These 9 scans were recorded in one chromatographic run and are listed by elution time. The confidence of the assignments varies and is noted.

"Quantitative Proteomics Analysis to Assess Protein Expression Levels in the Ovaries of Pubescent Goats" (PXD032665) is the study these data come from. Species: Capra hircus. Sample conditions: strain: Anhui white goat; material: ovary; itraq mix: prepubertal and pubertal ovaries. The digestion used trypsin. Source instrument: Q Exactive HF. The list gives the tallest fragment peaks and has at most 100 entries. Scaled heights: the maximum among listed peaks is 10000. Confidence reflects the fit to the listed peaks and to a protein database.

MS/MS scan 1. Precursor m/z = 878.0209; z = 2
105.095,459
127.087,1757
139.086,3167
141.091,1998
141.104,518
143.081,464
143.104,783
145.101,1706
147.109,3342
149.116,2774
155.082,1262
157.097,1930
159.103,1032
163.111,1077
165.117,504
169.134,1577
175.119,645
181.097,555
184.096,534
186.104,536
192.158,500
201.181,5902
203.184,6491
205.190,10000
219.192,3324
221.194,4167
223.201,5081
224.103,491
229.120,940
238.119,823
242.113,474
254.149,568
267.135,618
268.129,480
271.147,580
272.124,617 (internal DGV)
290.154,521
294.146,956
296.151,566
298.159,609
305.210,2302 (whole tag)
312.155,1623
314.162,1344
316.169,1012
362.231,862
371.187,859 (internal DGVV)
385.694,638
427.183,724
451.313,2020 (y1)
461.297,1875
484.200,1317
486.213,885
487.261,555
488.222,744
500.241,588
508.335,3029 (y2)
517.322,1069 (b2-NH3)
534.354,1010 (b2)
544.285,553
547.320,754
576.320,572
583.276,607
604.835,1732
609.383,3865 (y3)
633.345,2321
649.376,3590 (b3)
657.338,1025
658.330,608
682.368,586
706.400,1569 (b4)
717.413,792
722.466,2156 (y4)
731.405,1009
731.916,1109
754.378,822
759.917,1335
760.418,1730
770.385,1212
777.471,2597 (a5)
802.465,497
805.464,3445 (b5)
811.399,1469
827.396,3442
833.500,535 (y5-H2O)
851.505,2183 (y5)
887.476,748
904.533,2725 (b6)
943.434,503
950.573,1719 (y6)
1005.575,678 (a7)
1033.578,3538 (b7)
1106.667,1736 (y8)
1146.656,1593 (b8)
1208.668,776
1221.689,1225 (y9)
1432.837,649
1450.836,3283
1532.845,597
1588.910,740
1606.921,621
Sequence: TK[+304.2054]DGVVEITGK[+304.2054]
Confidence: near certain
Precursor error: -7.2 ppm | Stretches of unproven order: T1-K2

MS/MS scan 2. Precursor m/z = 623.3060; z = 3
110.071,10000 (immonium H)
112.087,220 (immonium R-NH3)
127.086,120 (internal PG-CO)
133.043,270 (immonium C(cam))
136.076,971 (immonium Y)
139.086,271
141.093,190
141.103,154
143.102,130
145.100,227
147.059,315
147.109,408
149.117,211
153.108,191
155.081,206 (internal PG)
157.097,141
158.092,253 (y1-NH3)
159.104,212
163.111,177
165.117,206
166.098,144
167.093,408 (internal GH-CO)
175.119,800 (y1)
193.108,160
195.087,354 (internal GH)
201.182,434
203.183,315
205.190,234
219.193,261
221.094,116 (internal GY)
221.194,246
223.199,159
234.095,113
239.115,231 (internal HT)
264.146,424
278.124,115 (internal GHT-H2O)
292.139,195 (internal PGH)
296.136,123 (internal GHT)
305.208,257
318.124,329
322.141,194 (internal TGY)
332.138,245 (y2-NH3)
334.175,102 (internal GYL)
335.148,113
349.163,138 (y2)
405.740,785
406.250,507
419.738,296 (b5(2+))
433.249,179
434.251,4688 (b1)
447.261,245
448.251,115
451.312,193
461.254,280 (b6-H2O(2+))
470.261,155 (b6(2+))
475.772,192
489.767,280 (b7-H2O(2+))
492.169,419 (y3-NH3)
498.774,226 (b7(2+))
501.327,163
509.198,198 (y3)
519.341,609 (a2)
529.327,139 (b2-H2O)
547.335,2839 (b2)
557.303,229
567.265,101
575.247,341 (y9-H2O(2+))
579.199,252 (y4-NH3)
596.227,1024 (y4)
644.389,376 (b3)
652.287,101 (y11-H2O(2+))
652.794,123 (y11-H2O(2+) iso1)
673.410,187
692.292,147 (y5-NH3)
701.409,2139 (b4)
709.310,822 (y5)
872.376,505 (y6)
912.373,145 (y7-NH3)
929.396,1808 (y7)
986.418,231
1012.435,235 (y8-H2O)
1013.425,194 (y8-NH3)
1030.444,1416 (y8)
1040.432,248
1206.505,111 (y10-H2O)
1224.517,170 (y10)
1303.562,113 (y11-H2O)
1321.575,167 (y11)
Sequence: [+304.2054]-ELPGHTGYLSC[+57.0215]C[+71.0371]R
Confidence: very likely
Precursor error: -3.3 ppm | Stretches of unproven order: none

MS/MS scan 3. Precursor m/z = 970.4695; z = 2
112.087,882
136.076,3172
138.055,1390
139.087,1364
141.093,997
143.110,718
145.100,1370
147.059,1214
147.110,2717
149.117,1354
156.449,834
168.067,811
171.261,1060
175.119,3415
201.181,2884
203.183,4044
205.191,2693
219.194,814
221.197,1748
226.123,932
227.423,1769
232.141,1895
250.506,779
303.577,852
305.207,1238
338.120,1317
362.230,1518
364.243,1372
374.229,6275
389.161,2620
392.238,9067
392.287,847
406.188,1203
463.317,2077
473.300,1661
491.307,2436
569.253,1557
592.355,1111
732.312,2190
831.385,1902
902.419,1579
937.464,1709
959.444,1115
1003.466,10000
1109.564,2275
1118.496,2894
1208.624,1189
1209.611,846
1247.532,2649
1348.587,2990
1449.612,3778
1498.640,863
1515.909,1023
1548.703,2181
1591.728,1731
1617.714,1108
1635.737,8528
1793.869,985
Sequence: unassigned

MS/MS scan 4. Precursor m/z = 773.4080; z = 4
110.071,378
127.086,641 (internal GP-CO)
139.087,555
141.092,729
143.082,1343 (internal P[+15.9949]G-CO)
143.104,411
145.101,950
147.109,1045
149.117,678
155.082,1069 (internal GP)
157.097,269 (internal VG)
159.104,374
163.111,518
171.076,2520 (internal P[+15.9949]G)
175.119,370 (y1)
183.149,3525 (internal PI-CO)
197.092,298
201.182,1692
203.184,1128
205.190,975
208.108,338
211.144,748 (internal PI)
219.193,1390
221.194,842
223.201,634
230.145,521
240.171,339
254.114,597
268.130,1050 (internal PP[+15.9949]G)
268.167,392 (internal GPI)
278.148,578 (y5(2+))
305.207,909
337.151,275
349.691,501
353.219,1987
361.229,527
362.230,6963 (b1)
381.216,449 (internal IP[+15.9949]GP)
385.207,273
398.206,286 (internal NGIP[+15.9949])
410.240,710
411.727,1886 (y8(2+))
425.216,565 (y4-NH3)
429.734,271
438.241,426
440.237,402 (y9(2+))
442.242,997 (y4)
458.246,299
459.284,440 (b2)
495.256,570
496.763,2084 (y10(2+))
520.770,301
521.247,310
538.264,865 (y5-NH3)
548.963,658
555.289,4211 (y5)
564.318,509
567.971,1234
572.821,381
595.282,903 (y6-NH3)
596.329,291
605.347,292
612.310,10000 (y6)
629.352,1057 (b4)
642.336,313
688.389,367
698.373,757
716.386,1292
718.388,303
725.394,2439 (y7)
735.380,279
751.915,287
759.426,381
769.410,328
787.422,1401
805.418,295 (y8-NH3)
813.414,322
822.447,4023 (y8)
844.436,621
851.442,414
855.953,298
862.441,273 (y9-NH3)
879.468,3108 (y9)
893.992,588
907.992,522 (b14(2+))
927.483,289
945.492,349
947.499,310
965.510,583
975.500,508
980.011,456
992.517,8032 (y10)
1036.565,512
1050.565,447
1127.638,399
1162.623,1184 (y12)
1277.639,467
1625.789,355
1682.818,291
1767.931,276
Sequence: [+304.2054]-GPP[+15.9949]GP[+15.9949]VGPSGK[+304.2054]DGANGIP[+15.9949]GPIGP[+15.9949]P[+15.9949]GPR
Confidence: long shot
Other candidates: [+304.2054]-GPP[+15.9949]GPVGP[+15.9949]SGK[+304.2054]DGANGIP[+15.9949]GPIGP[+15.9949]P[+15.9949]GPR (long shot)

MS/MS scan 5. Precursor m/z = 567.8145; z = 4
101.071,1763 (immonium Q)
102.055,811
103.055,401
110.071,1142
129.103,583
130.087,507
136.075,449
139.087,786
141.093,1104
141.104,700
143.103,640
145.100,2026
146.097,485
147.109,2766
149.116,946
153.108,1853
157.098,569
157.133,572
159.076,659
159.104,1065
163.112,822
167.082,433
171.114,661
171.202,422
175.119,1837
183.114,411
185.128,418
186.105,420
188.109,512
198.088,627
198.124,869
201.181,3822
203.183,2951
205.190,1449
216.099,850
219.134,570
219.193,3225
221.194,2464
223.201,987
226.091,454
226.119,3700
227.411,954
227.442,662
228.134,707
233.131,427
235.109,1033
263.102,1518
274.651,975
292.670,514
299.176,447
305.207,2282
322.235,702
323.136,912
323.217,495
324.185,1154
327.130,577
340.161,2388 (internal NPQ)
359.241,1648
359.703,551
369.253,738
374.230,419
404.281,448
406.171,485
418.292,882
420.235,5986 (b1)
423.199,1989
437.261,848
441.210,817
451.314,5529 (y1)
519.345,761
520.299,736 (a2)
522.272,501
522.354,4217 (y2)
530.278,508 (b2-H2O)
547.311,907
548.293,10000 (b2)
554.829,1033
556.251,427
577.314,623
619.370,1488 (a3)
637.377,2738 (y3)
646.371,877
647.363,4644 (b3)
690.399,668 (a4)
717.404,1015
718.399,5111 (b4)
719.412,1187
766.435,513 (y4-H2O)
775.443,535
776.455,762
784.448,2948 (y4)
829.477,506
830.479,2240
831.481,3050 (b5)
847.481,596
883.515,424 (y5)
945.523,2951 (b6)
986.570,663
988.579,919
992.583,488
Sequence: [+304.2054]-N[+0.9840]QVALNPQNTVFDAK[+304.2054]
Confidence: near certain
Precursor error: -3.6 ppm | Stretches of unproven order: P7-T10

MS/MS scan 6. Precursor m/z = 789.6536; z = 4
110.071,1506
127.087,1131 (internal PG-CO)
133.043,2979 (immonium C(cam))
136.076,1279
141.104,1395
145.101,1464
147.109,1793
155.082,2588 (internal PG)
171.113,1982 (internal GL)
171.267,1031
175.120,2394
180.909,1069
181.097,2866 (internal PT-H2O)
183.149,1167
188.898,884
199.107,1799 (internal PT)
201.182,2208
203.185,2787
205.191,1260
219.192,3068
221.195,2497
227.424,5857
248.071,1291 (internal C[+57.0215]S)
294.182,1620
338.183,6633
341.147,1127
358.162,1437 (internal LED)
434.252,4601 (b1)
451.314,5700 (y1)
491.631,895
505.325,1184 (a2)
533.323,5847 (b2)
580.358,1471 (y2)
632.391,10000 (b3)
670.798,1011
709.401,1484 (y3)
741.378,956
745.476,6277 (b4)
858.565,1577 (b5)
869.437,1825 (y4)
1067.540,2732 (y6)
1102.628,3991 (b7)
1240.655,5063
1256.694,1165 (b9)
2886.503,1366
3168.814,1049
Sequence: [+304.2054]-EVVILEDPGLPTLC[+57.0215]SC[+57.0215]PTC[+57.0215]EEK[+304.2054] via the M+1 peak
Confidence: near certain
Stretches of unproven order: E6-D7, P8-G9, L10-C16, P17-T18

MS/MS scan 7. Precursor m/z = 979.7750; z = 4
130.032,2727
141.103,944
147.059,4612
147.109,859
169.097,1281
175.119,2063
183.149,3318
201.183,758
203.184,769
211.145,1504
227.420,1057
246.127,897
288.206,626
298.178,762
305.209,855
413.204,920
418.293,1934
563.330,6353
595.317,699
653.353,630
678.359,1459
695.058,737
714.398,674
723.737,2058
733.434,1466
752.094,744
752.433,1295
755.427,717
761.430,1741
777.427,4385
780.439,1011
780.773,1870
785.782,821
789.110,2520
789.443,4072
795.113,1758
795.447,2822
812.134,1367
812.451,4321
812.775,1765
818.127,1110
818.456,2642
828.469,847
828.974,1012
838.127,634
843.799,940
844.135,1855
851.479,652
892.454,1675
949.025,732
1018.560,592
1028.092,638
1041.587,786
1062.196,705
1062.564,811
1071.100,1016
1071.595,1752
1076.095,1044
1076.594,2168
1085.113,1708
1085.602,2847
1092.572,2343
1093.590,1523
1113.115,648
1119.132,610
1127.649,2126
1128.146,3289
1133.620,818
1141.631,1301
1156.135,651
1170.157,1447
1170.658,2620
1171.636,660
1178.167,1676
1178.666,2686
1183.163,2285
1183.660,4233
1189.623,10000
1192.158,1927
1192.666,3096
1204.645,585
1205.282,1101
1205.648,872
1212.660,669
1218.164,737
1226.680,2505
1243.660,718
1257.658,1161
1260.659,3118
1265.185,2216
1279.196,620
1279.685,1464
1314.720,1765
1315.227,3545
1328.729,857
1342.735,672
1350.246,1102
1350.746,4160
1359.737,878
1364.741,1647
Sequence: none found

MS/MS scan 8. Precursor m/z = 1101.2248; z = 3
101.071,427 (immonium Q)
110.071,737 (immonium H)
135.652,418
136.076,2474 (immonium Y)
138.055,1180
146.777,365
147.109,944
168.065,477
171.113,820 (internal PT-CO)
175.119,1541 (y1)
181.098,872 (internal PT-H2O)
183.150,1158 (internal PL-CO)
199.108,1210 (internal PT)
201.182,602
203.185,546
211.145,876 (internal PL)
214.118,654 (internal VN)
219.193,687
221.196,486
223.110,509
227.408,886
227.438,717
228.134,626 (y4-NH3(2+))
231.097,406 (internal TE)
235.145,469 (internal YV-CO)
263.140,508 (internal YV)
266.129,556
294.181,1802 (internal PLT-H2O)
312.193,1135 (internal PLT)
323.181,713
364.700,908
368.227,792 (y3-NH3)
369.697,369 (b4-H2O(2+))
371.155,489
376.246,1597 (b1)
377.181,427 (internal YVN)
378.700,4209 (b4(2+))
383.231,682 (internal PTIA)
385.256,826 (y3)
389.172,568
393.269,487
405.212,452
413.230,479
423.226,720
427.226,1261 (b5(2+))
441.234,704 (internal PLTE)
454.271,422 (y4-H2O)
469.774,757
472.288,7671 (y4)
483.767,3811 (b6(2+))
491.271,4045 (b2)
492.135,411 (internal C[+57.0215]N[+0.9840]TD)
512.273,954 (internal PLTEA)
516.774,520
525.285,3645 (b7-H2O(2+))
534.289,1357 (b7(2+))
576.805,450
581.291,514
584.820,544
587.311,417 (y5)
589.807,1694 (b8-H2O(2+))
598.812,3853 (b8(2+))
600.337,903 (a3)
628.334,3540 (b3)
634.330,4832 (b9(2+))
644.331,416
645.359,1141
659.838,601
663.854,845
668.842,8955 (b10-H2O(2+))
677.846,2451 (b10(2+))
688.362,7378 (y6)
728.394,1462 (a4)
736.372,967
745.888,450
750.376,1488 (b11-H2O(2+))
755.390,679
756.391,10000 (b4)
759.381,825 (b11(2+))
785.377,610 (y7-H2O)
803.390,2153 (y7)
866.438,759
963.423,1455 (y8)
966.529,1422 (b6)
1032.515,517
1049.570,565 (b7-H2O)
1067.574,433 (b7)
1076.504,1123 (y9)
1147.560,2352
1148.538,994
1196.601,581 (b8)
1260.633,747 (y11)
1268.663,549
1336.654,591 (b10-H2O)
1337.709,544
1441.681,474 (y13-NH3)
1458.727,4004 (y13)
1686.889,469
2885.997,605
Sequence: [+304.2054]-ADHQPLTEASYVNLPTIALC[+57.0215]N[+0.9840]TDSPLR
Confidence: near certain
Precursor error: -2.3 ppm | Stretches of unproven order: V12-L14, P15-T16, I17-A18, P25-L26

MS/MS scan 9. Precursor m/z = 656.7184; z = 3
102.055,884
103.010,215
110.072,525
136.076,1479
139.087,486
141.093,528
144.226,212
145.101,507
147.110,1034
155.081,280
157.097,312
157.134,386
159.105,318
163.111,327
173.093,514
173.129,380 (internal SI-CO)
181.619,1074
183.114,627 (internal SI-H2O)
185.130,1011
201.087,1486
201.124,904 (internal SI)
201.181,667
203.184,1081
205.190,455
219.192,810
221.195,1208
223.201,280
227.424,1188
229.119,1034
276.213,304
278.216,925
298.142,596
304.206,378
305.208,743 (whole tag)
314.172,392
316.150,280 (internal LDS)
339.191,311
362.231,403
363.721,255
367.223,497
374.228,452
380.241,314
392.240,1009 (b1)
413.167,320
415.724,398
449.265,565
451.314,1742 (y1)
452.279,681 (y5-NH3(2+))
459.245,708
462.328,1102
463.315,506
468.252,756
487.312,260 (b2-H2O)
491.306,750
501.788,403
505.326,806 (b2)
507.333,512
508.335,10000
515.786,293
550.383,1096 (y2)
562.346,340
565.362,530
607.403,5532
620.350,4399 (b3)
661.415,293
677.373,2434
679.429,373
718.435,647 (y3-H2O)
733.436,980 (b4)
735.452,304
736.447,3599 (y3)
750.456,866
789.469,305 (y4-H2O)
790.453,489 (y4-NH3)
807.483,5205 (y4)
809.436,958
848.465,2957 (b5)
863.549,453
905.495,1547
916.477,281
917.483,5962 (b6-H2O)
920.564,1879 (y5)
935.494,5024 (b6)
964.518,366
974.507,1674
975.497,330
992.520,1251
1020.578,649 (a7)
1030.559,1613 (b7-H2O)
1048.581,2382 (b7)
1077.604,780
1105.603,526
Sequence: [+304.2054]-SLDLDSIIAE[+57.0215]VK[+304.2054]
Confidence: toss-up